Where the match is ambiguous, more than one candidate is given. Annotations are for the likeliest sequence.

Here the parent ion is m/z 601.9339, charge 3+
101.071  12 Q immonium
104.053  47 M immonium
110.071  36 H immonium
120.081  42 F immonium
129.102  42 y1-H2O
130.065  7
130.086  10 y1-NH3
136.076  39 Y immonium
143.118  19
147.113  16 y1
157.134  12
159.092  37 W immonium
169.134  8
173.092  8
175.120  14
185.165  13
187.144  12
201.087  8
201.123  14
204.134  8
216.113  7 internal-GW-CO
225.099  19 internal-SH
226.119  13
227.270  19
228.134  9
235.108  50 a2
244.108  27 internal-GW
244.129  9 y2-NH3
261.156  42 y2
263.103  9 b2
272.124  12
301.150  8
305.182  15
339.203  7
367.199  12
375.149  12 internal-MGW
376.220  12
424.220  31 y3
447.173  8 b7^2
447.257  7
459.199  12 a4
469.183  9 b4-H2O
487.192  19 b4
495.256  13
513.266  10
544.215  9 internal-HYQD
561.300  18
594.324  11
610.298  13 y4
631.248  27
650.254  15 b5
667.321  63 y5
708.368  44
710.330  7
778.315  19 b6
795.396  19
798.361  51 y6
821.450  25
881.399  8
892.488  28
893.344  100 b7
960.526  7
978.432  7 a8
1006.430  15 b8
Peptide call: DFSHYQDIMGWYNK (high, 99%)
Elemental formula: C83H110N20O24S
Monoisotopic mass: 1802.7723 Da
Precursor error: +4.2 ppm
Share of listed intensity explained: 64%
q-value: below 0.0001
Stretches of unproven order: D1-F2, S3-H4
Further peaks fit a co-eluting peptide: EAAIQVSNVAIFNAATGK, charge 3, m/z 601.99; its peaks: b2 201.087, y2 204.134, b3 272.124, y3 305.182, y4 376.220, y5 447.257, b5 513.266, y6 561.300, y7 708.368, y8 821.450, y9 892.488

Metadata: Enzyme: trypsin. Acquired with HCD fragmentation.